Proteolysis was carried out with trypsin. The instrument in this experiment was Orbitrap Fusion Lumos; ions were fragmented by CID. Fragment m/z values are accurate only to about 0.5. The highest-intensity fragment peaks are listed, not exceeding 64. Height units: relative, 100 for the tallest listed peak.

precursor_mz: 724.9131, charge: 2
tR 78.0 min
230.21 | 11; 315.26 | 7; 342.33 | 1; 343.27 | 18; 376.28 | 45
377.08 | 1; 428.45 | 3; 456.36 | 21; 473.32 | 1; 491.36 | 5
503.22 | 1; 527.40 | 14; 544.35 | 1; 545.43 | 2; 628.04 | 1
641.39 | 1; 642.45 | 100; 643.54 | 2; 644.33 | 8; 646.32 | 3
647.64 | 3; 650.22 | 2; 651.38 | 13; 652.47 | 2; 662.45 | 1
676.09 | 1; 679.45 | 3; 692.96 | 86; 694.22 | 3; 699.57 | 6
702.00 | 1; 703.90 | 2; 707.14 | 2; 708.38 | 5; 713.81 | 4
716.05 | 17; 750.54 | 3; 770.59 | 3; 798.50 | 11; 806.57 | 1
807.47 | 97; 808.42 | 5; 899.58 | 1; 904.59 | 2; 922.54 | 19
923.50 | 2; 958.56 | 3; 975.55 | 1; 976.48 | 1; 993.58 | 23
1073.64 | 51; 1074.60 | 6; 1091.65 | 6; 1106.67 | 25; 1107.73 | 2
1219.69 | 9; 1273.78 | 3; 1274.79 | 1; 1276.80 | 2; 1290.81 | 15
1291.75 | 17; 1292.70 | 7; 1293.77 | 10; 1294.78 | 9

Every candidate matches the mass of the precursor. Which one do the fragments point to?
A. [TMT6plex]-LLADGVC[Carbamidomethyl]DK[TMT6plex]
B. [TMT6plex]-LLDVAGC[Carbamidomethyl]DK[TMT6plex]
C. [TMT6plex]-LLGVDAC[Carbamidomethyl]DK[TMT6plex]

Which one? A, [TMT6plex]-LLADGVC[Carbamidomethyl]DK[TMT6plex].

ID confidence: secure, 99%
Labelled peaks: a1 at 315.26, b1 at 343.27, y1 at 376.28, a2 at 428.45, b2 at 456.36, y2 at 491.36, b3 at 527.40, b4 at 642.45, b4 M+1 at 643.54, y3 at 651.38, y3 M+1 at 652.47, b5 at 699.57, parent-H2O^2+ at 716.05, y4 at 750.54, a6 at 770.59, b6 at 798.50, y5 at 807.47, y5 M+1 at 808.42, y6-H2O at 904.59, y6 at 922.54, y6 M+1 at 923.50, b7 at 958.56, y7-H2O at 975.55, y7 at 993.58, b8 at 1073.64, b8 M+1 at 1074.60, y8 at 1106.67, y8 M+1 at 1107.73